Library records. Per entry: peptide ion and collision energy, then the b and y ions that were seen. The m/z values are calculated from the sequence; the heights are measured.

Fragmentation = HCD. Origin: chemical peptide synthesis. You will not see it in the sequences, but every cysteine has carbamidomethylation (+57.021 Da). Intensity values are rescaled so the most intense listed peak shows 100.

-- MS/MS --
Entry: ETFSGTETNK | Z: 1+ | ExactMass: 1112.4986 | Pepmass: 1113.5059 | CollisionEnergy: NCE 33
# M/Z	RA	ion
147.113	14	y1
231.098	25	b2
261.156	46	y2
362.203	100	y3
378.166	10	b3
465.198	11	b4
491.246	58	y4
522.219	15	b5
592.294	40	y5
623.267	19	b6
649.315	59	y6
736.347	70	y7
752.310	15	b7
883.416	48	y8
984.463	11	y9

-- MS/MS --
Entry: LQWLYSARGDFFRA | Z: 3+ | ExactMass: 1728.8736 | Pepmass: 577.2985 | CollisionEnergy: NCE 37
# M/Z	RA	ion
242.150	33	b2
428.229	4	b3
470.243	5	y8++
513.759	11	y9++
540.293	27	y4
595.291	31	y10++
595.801	15	b10++
651.833	39	y11++
712.341	10	y6
744.873	100	y12++
808.902	11	y13++

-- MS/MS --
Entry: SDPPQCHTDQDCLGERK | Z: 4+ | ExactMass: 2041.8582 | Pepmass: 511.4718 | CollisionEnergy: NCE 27
# M/Z	RA	ion
203.066	16	b2
303.214	1	y2
381.700	5	y6++
489.278	11	y4
503.243	4	y8++
560.756	2	y9++
581.923	32	y14+++
602.362	3	y5
611.280	4	y10++
614.274	100	y15+++
759.825	2	y12++
762.393	3	y6
872.380	5	y14++
877.420	2	y7
1005.478	1	y8

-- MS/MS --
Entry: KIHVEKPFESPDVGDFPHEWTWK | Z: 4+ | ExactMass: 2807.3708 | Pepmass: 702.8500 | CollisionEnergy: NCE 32
# M/Z	RA	ion
147.113	71	y1
242.186	29	b2
333.192	24	y2
379.245	43	b3
434.240	19	y3
443.714	43	y6++
478.314	29	b4
490.290	14	b8++
492.240	95	y7++
538.584	48	y13+++
554.811	19	b9++
565.775	76	y8++
598.327	24	b10++
607.356	24	b5
620.319	33	y4
651.799	33	y10++
687.346	33	b18+++
701.333	43	y11++
704.367	52	b12++
730.360	33	b19+++
734.681	19	y18+++
735.451	24	b6
749.362	48	y5
753.901	19	b13++
758.846	19	y12++
782.412	10	b14++
807.373	86	y13++
810.718	19	y20+++
839.925	90	b15++
850.889	33	y14++
856.405	52	y21+++
886.421	57	y6
894.099	24	y22+++
913.460	29	b16++
915.410	10	y15++
983.473	100	y7
1037.471	38	y17++
1108.615	10	b9
1130.542	24	y8
1195.647	14	b10
1302.590	33	y10

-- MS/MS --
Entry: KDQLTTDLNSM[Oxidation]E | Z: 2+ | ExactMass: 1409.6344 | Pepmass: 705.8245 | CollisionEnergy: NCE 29
# M/Z	RA	ion
148.060	18	y1
244.129	21	b2
295.096	100	y2
372.188	16	b3
382.128	66	y3
401.701	3	b7++
485.272	41	b4
496.171	22	y4
515.264	7	b9++
558.780	30	b10++
586.320	30	b5
609.255	7	y5
632.298	6	b11++
687.367	15	b6
724.282	3	y6
802.394	38	b7
825.329	5	y7
915.478	34	b8
926.377	4	y8
1029.521	36	b9
1116.553	17	b10
1263.589	2	b11

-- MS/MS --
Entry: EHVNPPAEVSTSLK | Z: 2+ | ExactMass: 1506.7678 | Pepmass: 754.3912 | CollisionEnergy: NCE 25
# M/Z	RA	ion
147.113	4	y1
260.197	3	y2
267.109	46	b2
347.229	3	y3
366.177	52	b3
480.220	44	b4
514.785	7	y10++
535.309	3	y5
634.377	3	y6
689.870	9	y13++
931.509	15	y9
1028.562	100	y10
1142.605	50	y11
1241.674	30	y12

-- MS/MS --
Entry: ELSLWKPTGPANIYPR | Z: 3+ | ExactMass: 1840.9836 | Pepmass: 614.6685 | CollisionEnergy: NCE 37
# M/Z	RA	ion
175.119	16	y1
243.134	18	b2
272.172	34	y2
330.166	5	b3
415.730	7	y7++
435.235	41	y3
444.240	2	y8++
543.291	12	y10++
548.319	23	y4
607.338	15	y11++
629.329	1	b5
662.362	39	y5
700.378	1	y12++
733.399	23	y6
830.452	12	y7
887.473	15	y8
988.521	13	y9
1085.574	100	y10
1213.669	5	y11

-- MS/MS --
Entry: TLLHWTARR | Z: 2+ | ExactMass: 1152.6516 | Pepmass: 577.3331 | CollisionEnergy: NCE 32
# M/Z	RA	ion
175.119	100	y1
215.139	38	b2
328.223	4	b3
331.220	5	y2
402.257	5	y3
413.725	61	y6++
465.282	23	b4
470.267	51	y7++
490.277	4	b8++
503.305	14	y4
526.809	12	y8++
651.361	10	b5
689.384	34	y5
752.409	3	b6
823.446	3	b7
826.443	15	y6
939.527	6	y7
979.547	29	b8

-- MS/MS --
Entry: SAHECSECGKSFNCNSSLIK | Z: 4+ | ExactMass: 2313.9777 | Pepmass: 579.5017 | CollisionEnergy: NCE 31
# M/Z	RA	ion
147.113	89	y1
159.076	7	b2
260.197	44	y2
296.135	28	b3
373.281	12	y3
401.145	23	b7++
411.213	7	y7++
425.178	51	b4
460.313	33	y4
547.345	100	y5
585.209	53	b5
617.235	23	b11++
661.388	52	y6
672.241	42	b6
677.843	36	y12++
690.769	26	b12++
747.790	27	b13++
757.858	89	y13++
801.283	45	b7
821.419	24	y7
1018.335	12	b9
1169.562	22	y10

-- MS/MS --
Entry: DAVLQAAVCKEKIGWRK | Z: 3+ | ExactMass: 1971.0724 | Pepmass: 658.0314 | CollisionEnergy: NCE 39
# M/Z	RA	ion
147.113	57	y1
187.071	100	b2
286.140	63	b3
303.214	12	y2
399.224	10	b4
546.315	42	y4
602.835	22	y9++
652.369	21	y10++
659.399	36	y5
687.887	17	y11++
723.406	29	y12++
787.494	25	y6
843.977	11	y14++
916.536	38	y7
1044.631	28	y8
1204.662	33	y9
1303.730	10	y10

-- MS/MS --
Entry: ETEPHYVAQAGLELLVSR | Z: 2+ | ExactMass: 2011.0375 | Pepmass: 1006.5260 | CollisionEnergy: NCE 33
# M/Z	RA	ion
175.119	8	y1
231.098	1	b2
262.151	10	y2
360.140	4	b3
361.219	8	y3
474.303	6	y4
587.388	14	y5
594.252	21	b5
716.430	7	y6
757.315	28	b6
778.433	17	y14++
826.960	54	y15++
829.514	3	y7
856.384	17	b7
886.536	32	y8
891.481	1	y16++
927.421	7	b8
942.005	3	y17++
957.573	34	y9
1055.479	4	b9
1085.631	33	y10
1126.516	4	b10
1156.668	100	y11
1183.538	1	b11
1255.737	78	y12
1418.800	55	y13
1425.664	3	b13
1555.859	9	y14
1652.912	4	y15

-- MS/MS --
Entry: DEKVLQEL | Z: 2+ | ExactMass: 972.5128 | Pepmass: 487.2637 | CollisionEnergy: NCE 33
# M/Z	RA	ion
132.102	100	y1
245.077	23	b2
261.145	11	y2
293.166	2	b5++
357.195	6	b6++
373.172	18	b3
389.203	6	y3
421.716	1	b7++
472.240	49	b4
502.287	1	y4
585.324	29	b5
713.383	15	b6
729.451	11	y6
842.425	9	b7

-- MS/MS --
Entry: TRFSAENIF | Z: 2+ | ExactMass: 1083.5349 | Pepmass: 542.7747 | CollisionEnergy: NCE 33
# M/Z	RA	ion
166.086	21	y1
258.156	2	b2
279.170	3	y2
346.672	2	b6++
403.693	2	b7++
405.224	1	b3
460.235	2	b8++
492.257	3	b4
563.294	14	b5
692.336	30	b6
806.379	100	b7
919.463	11	b8

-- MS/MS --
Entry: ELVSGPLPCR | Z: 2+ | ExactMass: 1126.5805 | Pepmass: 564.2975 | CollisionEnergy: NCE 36
# M/Z	RA	ion
175.119	8	y1
243.134	42	b2
321.673	6	y5++
335.150	2	y2
342.202	2	b3
432.202	48	y3
545.286	5	y4
642.339	38	y5
699.361	43	y6
786.393	100	y7
885.461	34	y8